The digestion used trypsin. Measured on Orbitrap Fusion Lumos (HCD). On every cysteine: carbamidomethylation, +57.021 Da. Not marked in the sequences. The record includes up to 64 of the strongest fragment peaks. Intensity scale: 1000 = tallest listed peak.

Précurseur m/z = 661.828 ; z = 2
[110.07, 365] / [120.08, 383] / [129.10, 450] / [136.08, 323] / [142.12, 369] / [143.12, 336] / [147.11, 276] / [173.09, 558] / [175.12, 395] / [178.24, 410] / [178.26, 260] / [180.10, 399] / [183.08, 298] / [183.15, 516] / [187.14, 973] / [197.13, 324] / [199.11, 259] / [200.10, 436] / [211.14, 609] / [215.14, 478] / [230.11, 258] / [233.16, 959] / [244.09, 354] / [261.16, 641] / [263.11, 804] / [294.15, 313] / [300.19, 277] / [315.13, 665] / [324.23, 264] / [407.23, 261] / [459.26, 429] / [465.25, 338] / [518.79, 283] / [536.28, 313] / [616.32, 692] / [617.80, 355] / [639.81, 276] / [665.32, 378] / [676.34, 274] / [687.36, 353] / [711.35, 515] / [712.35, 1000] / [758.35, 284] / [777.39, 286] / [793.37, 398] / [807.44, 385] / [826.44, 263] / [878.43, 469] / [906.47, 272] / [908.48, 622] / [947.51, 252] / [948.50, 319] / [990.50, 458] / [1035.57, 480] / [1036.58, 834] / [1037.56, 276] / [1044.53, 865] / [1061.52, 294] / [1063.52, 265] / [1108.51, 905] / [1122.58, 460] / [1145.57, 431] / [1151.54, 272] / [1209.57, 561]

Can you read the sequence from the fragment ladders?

The neutral mass of the precursor (m/z 661.828, 2+) is 1321.641 Da.

y series, read from the C-terminus, starting from water plus a proton (19.018):
y1 147.11: +128.09 = K
y2 294.15: +147.04 = M(+15.99)
y3 407.23: +113.08 = L/I
y4 536.28: +129.05 = E
y5 665.32: +129.04 = E
y6 793.37: +128.05 = Q
y7 906.47: +113.10 = L/I
y9 1108.51: +202.04 = possibly D + S
y10 1209.57: +101.06 = T
From the end of the y ladder to the whole peptide (MH+): 113.08 = L/I

From these steps alone: LT{202.04}LQEELM[Oxidation]K. L stands for leucine or isoleucine, which have the same mass.

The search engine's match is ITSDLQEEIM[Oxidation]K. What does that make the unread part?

Gap 202.04 -> SD (202.059)
Total: 1321.644 Da calculated, 1321.641 Da from the precursor.

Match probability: 99%
Matched peaks:
y(1) 147.11
y(2) 294.15
y(3) 407.23
y(4) 536.28
y(5) 665.32
y(6) 793.37
y(7) 906.47
y(9) 1108.51
y(10) 1209.57
b(2) 215.14
y(1)-18 129.10
y(9)-64 1044.53
y(10)-64 1145.57
b(2)-18 197.13
a(2) 187.14